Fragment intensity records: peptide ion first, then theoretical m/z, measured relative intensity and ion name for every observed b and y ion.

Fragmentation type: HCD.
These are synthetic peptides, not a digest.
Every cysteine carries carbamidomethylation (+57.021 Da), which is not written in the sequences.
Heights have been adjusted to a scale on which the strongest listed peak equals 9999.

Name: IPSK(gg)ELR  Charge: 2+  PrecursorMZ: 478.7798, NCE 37
175.119[1700] "y1+"; 211.144[500] "b2+"; 288.203[2600] "y2+"; 330.195[200] "y4++"; 373.711[400] "y5++";
417.246[1400] "y3+"; 422.238[8998] "y6++"; 659.383[1800] "y4+"; 669.357[400] "b5+"; 746.416[9999] "y5+";
843.468[8598] "y6+"

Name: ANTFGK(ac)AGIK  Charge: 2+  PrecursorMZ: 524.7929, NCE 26
147.113[1000] "y1+"; 186.087[3999] "b2+"; 260.197[300] "y2+"; 287.135[2400] "b3+"; 317.218[1000] "y3+";
381.729[700] "y7++"; 388.255[1300] "y4+"; 432.253[1800] "y8++"; 434.203[100] "b4+"; 489.274[400] "y9++";
558.361[700] "y5+"; 615.382[9999] "y6+"; 762.451[6699] "y7+"; 863.499[5898] "y8+"; 977.541[100] "y9+"

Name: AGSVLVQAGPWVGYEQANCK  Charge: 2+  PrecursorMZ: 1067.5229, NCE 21
307.143[714] "y2+"; 315.166[714] "b4+"; 421.186[1428] "y3+"; 428.250[2856] "b5+"; 492.223[714] "y4+";
527.319[4284] "b6+"; 620.282[1428] "y5+"; 655.377[2856] "b7+"; 726.414[5712] "b8+"; 749.325[1428] "y6+";
783.436[3571] "b9+"; 804.367[714] "y14++"; 853.901[1428] "y15++"; 910.443[1428] "y16++"; 912.388[714] "y7+";
969.409[7143] "y8+"; 1066.568[714] "b11+"; 1165.636[3571] "b12+"; 1351.610[5712] "y11+"; 1408.631[9999] "y12+";
1479.669[5000] "y13+"; 1607.727[4284] "y14+"; 1706.796[1428] "y15+"

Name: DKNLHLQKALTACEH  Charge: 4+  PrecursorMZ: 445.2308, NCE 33
156.077[9999] "y1+"; 223.079[200] "y3++"; 244.129[700] "b2+"; 258.597[300] "y4++"; 285.119[1200] "y2+";
304.661[1000] "b5++"; 309.121[500] "y5++"; 350.201[600] "b9+++"; 358.172[500] "b3+"; 361.203[400] "b6++";
387.896[300] "b10+++"; 421.579[100] "b11+++"; 425.233[400] "b7++"; 436.556[400] "y11+++"; 445.150[3200] "y3+";
465.229[300] "y8++"; 471.256[400] "b4+"; 474.250[100] "y12+++"; 489.280[900] "b8++"; 512.265[400] "y13+++";
516.187[3899] "y4+"; 524.799[1400] "b9++"; 554.963[100] "y14+++"; 581.341[300] "b10++"; 585.800[400] "y10++";
608.315[800] "b5+"; 617.235[3000] "y5+"; 654.330[300] "y11++"; 721.399[300] "b6+"; 730.319[600] "y6+";
801.356[400] "y7+"; 849.458[300] "b7+"; 929.451[200] "y8+"

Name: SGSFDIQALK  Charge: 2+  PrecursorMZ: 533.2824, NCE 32
145.061[3999] "b2+"; 147.113[2700] "y1+"; 232.093[2800] "b3+"; 260.197[1200] "y2+"; 331.234[3100] "y3+";
379.161[500] "b4+"; 417.740[900] "y7++"; 459.293[2500] "y4+"; 494.188[800] "b5+"; 572.377[4099] "y5+";
687.404[9999] "y6+"; 834.472[6298] "y7+"; 921.504[3501] "y8+"; 978.525[1000] "y9+"

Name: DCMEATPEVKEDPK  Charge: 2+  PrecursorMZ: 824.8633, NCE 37
147.113[1600] "y1+"; 244.166[8998] "y2+"; 276.065[9999] "b2+"; 359.193[400] "y3+"; 407.105[1899] "b3+";
488.235[800] "y4+"; 536.148[1100] "b4+"; 607.185[600] "b5+"; 616.330[1400] "y5+"; 708.233[500] "b6+";
715.398[1000] "y6+"; 844.441[400] "y7+"; 941.494[3401] "y8+"; 1042.542[1100] "y9+"; 1113.579[1100] "y10+";
1242.621[400] "y11+"; 1373.662[200] "y12+"; 1405.561[400] "b12+"

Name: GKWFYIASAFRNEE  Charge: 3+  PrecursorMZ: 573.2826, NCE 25
148.060[4599] "y1+"; 186.124[1700] "b2+"; 277.103[400] "y2+"; 341.671[500] "b5++"; 347.661[700] "y5++";
383.180[1100] "y6++"; 398.213[900] "b6++"; 426.696[1600] "y7++"; 433.732[500] "b7++"; 462.215[600] "y8++";
519.271[1100] "b4+"; 547.247[1999] "y4+"; 664.351[700] "b11++"; 682.335[5097] "b5+"; 694.315[9999] "y5+";
721.372[400] "b12++"; 765.353[4199] "y6+"; 785.894[1400] "b13++"; 795.419[4299] "b6+"; 852.385[8300] "y7+";
866.456[2300] "b7+"; 923.422[5000] "y8+"; 953.488[800] "b8+"

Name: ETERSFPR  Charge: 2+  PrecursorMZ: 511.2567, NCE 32
175.119[6401] "y1+"; 231.098[700] "b2+"; 272.172[5497] "y2+"; 331.690[5200] "y5++"; 396.212[1500] "y6++";
419.240[1500] "y3+"; 446.735[9999] "y7++"; 506.272[5497] "y4+"; 516.241[1200] "b4+"; 603.273[800] "b5+";
750.342[4399] "b6+"; 847.394[1999] "b7+"

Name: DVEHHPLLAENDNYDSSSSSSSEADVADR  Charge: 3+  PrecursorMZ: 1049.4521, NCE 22
175.119[3415] "y1+"; 290.146[1830] "y2+"; 361.183[6830] "y3+"; 460.251[3779] "y4+"; 481.204[1463] "b4+";
571.285[1219] "b10++"; 575.278[2927] "y5+"; 618.263[3779] "b5+"; 628.307[854] "b11++"; 646.315[4145] "y6+";
685.820[3293] "b12++"; 692.795[854] "y14++"; 742.842[4389] "b13++"; 775.358[2927] "y7+"; 824.374[5488] "b14++";
828.400[2073] "b7+"; 862.390[6342] "y8+"; 881.887[9999] "b15++"; 888.861[1097] "y17++"; 925.403[5854] "b16++";
941.484[2561] "b8+"; 949.422[6708] "y9+"; 968.919[4877] "b17++"; 1003.396[4633] "y19++"; 1012.435[3779] "b18++";
1036.454[8534] "y10+"; 1055.951[2927] "b19++"; 1067.918[1219] "y20++"; 1099.467[2683] "b20++"; 1103.436[1219] "y21++";
1123.486[7319] "y11+"; 1141.564[1586] "b10+"; 1159.978[854] "y22++"; 1186.499[854] "b22++"; 1210.518[7319] "y12+";
1251.020[1341] "b23++"; 1265.047[1463] "y24++"; 1286.539[2073] "b24++"; 1297.550[3901] "y13+"; 1344.052[1219] "b25++";
1370.634[1463] "b12+"; 1384.582[5732] "y14+"; 1393.587[1950] "b26++"; 1466.627[975] "y27++"; 1486.619[854] "b28++"

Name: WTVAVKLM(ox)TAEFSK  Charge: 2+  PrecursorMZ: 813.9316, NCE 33
147.113[8710] "y1+"; 234.145[9999] "y2+"; 288.134[9516] "b2+"; 381.213[4355] "y3+"; 387.203[5161] "b3+";
458.240[8227] "b4+"; 535.781[1612] "y9++"; 557.308[3225] "b5+"; 581.293[1451] "y5+"; 585.315[2580] "y10++";
620.834[1774] "y11++"; 670.368[3547] "y12++"; 682.341[4033] "y6+"; 720.892[4194] "y13++"; 829.376[3225] "y7+";
942.460[5161] "y8+"; 1070.555[8066] "y9+"; 1169.623[3386] "y10+"; 1240.661[5161] "y11+"; 1339.729[3064] "y12+"

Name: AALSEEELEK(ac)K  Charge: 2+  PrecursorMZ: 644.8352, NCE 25
143.081[1500] "b2+"; 147.113[1100] "y1+"; 256.166[2500] "b3+"; 317.218[3100] "y2+"; 343.198[1500] "b4+";
446.261[2500] "y3+"; 472.240[700] "b5+"; 473.740[200] "y7++"; 517.256[700] "y8++"; 559.345[2099] "y4+";
573.798[5200] "y9++"; 601.283[500] "b6+"; 609.317[700] "y10++"; 688.388[2300] "y5+"; 730.325[800] "b7+";
817.430[4199] "y6+"; 843.409[600] "b8+"; 946.473[3701] "y7+"; 972.452[700] "b9+"; 1033.505[9999] "y8+";
1142.558[400] "b10+"; 1146.589[1700] "y9+"

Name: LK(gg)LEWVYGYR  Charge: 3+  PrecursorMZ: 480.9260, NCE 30
175.119[600] "y1+"; 279.637[900] "y4++"; 338.182[300] "y2+"; 356.229[600] "b2+"; 392.721[200] "b5++";
395.204[3798] "y3+"; 469.313[300] "b3+"; 558.267[9999] "y4+"; 598.356[1100] "b4+"; 657.336[1200] "y5+";
784.435[2800] "b5+"; 843.415[200] "y6+"; 883.504[700] "b6+"